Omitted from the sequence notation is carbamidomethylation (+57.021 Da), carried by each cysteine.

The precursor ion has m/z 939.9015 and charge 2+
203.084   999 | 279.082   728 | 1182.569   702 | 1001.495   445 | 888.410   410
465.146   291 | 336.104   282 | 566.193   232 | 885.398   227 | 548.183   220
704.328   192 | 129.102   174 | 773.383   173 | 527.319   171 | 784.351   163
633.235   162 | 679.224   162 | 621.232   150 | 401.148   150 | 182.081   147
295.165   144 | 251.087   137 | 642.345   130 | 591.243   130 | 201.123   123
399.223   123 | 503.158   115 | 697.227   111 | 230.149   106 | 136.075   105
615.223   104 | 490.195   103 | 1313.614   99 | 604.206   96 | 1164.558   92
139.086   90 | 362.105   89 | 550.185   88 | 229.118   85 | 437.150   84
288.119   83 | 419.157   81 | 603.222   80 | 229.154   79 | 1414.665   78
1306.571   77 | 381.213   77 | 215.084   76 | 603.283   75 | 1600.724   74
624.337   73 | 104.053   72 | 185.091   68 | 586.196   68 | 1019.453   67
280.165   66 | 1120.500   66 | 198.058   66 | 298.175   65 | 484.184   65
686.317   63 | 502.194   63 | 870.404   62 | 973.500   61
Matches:
1) MM[+15.9949]GETMPSITKDMDLY | 0.50
2) M[+15.9949]MGETMPSITKDMDLY | 0.50
Too few site-determining ions to place the modification firmly.
Protein match: Methylmalonate-semialdehyde/malonate-semialdehyde dehydrogenase [acylating], mitochondrial (ALDH6A1, Q02252)
Annotation under the best match:
ion	m/z
imm(M)	104.05
imm(Y)	136.08
y1	182.08
int PS	185.09
int SI	201.12
b2-CH4SO	215.08
int DL	229.12
int TK	230.15
a2	251.09
b2	279.08
int PSI-H2O	280.17
int GET	288.12
y2	295.17
int PSI	298.18
b3	336.10
int PSIT	399.22
b4-CH4SO	401.15
int GETM	419.16
a4	437.15
b4	465.15
int KDMD	490.20
b5-CH4SO	502.19
int PSITK	527.32
b5-H2O	548.18
b5	566.19
b6-CH4SO	633.24
int PSITKD	642.35
b6-H2O	679.22
y6	784.35
y7	885.40
y10-H2O	1164.56
y10	1182.57
y11	1313.61
y12	1414.67
y14	1600.72

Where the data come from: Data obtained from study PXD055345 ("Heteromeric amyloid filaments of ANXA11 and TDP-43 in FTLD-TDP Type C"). Source species: Homo sapiens. Recorded for this sample: material: prefrontal cortex, sarkosyl-insoluble filament extract; clinical group: FTLD-TDP type C; extract: sarkosyl-insoluble, chymotrypsin digest; fraction: 4. Digested with chymotrypsin. Mass spectrometer: Q Exactive Plus. Fragmentation method: HCD.